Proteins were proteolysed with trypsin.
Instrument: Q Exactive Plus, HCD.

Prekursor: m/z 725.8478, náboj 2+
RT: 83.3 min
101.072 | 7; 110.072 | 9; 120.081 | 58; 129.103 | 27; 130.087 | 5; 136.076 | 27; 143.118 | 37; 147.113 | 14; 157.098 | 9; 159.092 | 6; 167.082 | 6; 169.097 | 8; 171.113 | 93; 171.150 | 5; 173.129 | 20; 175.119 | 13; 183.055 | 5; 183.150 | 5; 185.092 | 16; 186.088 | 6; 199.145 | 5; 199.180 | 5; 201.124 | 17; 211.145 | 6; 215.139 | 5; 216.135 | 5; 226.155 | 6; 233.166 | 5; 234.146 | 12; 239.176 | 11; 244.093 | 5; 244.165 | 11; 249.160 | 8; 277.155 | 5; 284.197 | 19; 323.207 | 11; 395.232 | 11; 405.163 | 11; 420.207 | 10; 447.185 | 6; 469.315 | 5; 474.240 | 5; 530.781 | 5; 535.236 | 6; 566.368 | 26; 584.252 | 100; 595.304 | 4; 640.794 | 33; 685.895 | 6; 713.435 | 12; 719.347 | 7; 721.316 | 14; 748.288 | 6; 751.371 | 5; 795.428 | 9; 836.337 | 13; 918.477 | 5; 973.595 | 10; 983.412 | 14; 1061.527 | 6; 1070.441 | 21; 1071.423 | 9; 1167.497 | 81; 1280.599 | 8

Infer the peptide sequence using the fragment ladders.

Taking the precursor at m/z 725.8478 with its charge of 2+, we get a neutral mass of 1449.681 Da.

From the C-terminus, the y series, with water plus one proton (19.018) as its origin:
y1 147.113: +128.095 = K
y2 234.146: +87.033 = S
y 420.207: +186.061 = a gap (could be W, or A + D, or E + G, in either order)
y 535.236: +115.029 = D
y 721.316: +186.080 = W
y 836.337: +115.021 = D
y 983.412: +147.075 = F
y 1070.441: +87.029 = S
y 1167.497: +97.056 = P
Remaining mass between the last y ion and MH+: 283.19 = unidentified residues

b ladder from the N-terminus, baseline proton = 1.007:
b2 171.113: +170.106 = a gap (could be A + V, or G + L/I, in either order)
b3 284.197: +113.084 = L/I

Partial sequence: [170.106]LPSFDWD[186.061]SK. L is written for L/I.

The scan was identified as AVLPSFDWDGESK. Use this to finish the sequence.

Gap 170.106 -> AV (170.106)
Gap 186.061 -> GE (186.064)
The peptide's calculated mass is 1449.678 Da.

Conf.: 0.99
Annotation:
y1	147.113
y2	234.146
y4	420.207
y5	535.236
y6	721.316
y7	836.337
y8	983.412
y9	1070.441
y10	1167.497
y10++	584.252
y11++	640.794
b2	171.113
b3	284.197
y1-H2O	129.103
y1-NH3	130.087
y2-H2O	216.135
a2	143.118
int(PS-CO)	157.098
int(PS-H2O)	167.082
int(LP-CO)	183.150
int(PS)	185.092
int(LP)	211.145
int(PSFD)	447.185
Imm-F	120.081
Imm-W	159.092